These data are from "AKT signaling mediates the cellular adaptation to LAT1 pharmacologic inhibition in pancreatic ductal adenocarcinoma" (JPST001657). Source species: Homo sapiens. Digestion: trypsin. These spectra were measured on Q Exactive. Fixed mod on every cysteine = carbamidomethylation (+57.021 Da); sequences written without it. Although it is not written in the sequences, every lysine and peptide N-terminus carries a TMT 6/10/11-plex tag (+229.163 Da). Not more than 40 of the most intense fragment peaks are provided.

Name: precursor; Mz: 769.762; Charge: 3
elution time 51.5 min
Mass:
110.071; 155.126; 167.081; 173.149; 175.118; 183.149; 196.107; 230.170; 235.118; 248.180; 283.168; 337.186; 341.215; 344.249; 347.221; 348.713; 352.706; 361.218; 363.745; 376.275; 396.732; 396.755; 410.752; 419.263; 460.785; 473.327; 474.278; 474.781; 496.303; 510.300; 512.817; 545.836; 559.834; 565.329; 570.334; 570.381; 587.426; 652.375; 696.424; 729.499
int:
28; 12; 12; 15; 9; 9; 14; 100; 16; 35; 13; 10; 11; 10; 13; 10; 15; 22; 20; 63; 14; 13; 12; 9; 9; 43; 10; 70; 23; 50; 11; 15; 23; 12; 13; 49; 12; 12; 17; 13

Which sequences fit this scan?
RTPHVQAVQGPLGS(ph)PPK
Estimated confidence: 0.99
Competing matches: none found

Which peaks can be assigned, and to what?
376.275 -> y1 | 473.327 -> y2 | 570.381 -> y3 | 361.218 -> b4(2+) | 410.752 -> b5(2+) | 474.781 -> b6(2+) | 510.300 -> b7(2+) | 559.834 -> b8(2+) | 652.375 -> b10(2+) | 696.424 -> y5-H3PO4 | 348.713 -> y5-H3PO4(2+) | 352.706 -> b4-NH3(2+) | 235.118 -> internal PH | 110.071 -> H immonium | 230.170 -> cleaved tag

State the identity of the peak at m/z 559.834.
The peak at m/z 559.834 is the ion b8(2+), which here means the first 8 residues (RTPHVQAV), charge 2+.